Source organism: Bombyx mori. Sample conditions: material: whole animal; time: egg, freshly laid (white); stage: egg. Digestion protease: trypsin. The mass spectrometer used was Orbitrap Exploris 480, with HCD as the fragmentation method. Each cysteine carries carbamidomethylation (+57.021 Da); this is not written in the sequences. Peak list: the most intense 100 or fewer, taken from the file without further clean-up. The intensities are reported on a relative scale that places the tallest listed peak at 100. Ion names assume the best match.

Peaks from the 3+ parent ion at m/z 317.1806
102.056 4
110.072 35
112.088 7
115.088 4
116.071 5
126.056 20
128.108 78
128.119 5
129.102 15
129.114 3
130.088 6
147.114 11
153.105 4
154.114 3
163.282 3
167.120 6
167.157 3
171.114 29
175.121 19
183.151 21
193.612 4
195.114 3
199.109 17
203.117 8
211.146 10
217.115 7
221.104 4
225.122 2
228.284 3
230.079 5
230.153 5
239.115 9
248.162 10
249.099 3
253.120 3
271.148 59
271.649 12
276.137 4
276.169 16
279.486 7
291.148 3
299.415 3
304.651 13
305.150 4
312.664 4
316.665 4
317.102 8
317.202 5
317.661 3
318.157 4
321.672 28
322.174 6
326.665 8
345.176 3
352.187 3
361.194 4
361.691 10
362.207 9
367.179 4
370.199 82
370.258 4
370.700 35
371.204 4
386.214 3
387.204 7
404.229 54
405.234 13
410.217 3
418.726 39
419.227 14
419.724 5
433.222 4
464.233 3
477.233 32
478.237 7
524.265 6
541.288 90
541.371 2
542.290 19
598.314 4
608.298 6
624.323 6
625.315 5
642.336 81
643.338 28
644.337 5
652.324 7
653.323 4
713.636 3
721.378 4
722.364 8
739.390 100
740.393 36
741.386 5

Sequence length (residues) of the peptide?
8 residues long.

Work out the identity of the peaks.
y1	175.121
y2	276.169
y3	404.229
y4	541.288
y4++	271.148
y5	642.336
y5++	321.672
y6	739.390
y6++	370.199
y7++	418.726
y7+++	279.486
b2	211.146
y3-H2O	386.214
y3-NH3	387.204
y3-H2O++	193.612
y4-NH3	524.265
y5-H2O	624.323
y5-NH3	625.315
y5-H2O++	312.664
y6-H2O	721.378
y6-NH3	722.364
y6-H2O++	361.194
a2	183.151
internal-PP-CO	167.120
internal-PT-CO	171.114
internal-PP	195.114
internal-PT	199.109
internal-TH-H2O	221.104
internal-TH	239.115
internal-PPTH	433.222
internal-PTHQ	464.233
imm(H)	110.072
imm(R-NH3)	112.088
imm(R)	129.114
y4++ M+1	271.649
y5++ M+1	322.174
y6++ M+1	370.700
y6++ M+2	371.204
y3 M+1	405.234
y7++ M+1	419.227
y4 M+1	542.290
y5 M+1	643.338
y5 M+2	644.337
y6 M+1	740.393

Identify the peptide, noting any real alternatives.
  IPPTHQTR - very high